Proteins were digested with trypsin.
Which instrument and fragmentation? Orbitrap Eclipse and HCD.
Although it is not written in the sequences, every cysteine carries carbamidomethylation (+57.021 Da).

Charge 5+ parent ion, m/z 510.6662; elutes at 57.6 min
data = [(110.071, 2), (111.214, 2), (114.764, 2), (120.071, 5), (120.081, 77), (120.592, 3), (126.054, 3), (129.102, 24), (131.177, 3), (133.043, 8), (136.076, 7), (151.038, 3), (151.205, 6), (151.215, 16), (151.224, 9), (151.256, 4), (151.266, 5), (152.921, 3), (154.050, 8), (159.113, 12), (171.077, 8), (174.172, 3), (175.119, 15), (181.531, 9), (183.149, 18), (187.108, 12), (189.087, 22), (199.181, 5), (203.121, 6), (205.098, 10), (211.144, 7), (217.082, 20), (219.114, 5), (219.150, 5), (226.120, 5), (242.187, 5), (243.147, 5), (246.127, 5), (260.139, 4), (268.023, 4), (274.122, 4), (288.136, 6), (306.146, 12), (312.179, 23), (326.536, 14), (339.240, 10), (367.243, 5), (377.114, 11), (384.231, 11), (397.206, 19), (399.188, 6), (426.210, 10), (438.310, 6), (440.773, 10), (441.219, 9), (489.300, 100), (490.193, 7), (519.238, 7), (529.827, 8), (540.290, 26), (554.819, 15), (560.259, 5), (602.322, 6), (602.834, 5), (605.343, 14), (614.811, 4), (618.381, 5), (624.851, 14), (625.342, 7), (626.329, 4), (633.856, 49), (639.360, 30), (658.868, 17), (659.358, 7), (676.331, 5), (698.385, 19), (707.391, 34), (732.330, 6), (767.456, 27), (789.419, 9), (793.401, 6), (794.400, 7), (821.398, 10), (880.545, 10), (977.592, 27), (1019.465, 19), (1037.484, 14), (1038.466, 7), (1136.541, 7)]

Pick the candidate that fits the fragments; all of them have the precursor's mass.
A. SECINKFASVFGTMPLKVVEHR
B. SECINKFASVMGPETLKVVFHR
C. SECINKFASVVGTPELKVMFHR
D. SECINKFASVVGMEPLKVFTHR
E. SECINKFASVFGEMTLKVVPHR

Option A: SECINKFASVFGTMPLKVVEHR.

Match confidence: high
Annotated peaks:
- imm. H, 110.071
- imm. F, 120.081
- imm. C(cam), 133.043
- int. SV-CO, 159.113
- y1, 175.119
- int. PL-CO, 183.149
- int. SV, 187.108
- a2, 189.087
- int. FG, 205.098
- int. PL, 211.144
- b2, 217.082
- int. FA, 219.114
- int. LK, 242.187
- int. NK, 243.147
- int. CI-CO, 246.127
- int. CI, 274.122
- int. FAS-H2O, 288.136
- int. FAS, 306.146
- y2, 312.179
- y8(3+), 326.536
- int. PLK, 339.240
- b3, 377.114
- y6(2+), 384.231
- int. PLKV, 438.310
- y7(2+), 440.773
- y3, 441.219
- y8(2+), 489.300
- b4, 490.193
- b9(2+), 519.238
- y4, 540.290
- y9(2+), 554.819
- b10-NH3(2+), 560.259
- y10(2+), 605.343
- y11-H2O(2+), 624.851
- y11-NH3(2+), 625.342
- y11(2+), 633.856
- y5, 639.360
- y12-H2O(2+), 698.385
- y12(2+), 707.391
- b6, 732.330
- y6, 767.456
- y7, 880.545
- y8, 977.592
- b9-H2O, 1019.465
- b9, 1037.484
- b10, 1136.541